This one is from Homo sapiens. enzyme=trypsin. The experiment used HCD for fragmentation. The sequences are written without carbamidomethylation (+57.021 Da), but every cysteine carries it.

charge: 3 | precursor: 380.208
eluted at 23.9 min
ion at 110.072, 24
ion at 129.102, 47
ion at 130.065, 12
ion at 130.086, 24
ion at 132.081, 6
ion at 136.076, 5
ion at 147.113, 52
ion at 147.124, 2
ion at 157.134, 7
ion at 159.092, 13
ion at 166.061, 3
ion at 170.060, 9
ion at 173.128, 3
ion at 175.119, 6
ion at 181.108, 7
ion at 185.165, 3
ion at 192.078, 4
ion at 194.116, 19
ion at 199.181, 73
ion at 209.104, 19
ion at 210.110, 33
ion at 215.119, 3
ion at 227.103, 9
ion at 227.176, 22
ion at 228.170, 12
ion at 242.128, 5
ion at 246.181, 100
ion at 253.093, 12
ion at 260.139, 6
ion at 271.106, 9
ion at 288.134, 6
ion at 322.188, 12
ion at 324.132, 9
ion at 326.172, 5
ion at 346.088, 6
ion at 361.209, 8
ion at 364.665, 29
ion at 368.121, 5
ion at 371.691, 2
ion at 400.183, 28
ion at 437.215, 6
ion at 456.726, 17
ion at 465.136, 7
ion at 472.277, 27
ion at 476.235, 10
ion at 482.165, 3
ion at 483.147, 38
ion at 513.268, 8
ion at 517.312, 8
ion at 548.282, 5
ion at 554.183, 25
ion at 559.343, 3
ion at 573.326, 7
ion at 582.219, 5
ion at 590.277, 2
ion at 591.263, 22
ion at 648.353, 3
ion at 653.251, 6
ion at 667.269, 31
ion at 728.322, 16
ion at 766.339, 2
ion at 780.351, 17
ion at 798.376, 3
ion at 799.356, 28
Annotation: y1 = 147.113; y2 = 246.181; y3 = 361.209; y3 2+ = 181.108; y4 = 476.235; y5 = 591.263; y6 = 728.322; y6 2+ = 364.665; y7 = 799.356; y7 2+ = 400.183; y8 2+ = 456.726; y9 2+ = 513.268; b2 = 227.176; y1-H2O = 129.102; y1-NH3 = 130.086; y2-H2O = 228.170; a2 = 199.181; internal-AH = 209.104; internal-HD = 253.093; internal-IAH = 322.188; internal-AHD = 324.132; internal-DN(deam)D = 346.088; internal-HDN(deam) = 368.121; internal-IAHD = 437.215; internal-HDN(deam)D = 483.147; imm(H) = 110.072
Peptide matches: {"LLIAHDN(deam)DVK": "99%"}
Chemical formula: C50H83N13O17
Monoisotopic mass: 1137.6030 Da
Bonds covered: 9 of 9
Taxon: Homo sapiens
Neutral mass: 1137.602 Da